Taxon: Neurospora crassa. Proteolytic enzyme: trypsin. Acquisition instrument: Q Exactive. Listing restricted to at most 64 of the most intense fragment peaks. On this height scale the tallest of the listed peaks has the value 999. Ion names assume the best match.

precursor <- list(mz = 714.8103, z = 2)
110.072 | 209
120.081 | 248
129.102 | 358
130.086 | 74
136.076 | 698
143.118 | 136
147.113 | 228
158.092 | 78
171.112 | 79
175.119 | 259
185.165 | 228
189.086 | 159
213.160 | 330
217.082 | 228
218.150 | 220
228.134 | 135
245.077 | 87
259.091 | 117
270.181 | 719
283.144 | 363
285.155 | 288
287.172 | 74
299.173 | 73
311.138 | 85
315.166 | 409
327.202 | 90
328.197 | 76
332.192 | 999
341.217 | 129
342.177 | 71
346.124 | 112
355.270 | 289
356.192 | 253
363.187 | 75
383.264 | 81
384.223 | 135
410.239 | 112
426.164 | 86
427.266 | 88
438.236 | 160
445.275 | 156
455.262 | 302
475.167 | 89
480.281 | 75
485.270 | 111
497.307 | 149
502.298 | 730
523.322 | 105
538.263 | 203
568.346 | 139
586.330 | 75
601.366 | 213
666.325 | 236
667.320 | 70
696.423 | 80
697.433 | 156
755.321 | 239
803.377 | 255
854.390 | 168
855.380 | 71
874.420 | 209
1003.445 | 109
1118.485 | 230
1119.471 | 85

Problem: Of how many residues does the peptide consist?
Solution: The peptide is 11 residues long.

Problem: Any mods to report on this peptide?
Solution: No modification to report.

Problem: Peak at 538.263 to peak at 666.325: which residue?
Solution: The gap equals 128.062 and corresponds to glutamine (Q), which has a residue mass of 128.059.

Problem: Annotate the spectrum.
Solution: 175.12: y1 | 538.26: y4 | 666.33: y5 | 803.38: y6 | 874.42: y7 | 1003.45: y8 | 1118.49: y9 | 311.14: b2 | 426.16: b3 | 158.09: y1-NH3 | 283.14: a2 | 110.07: H immonium | 120.08: F immonium | 136.08: Y immonium

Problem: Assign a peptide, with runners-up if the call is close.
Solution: YFDEAHQAYER (high)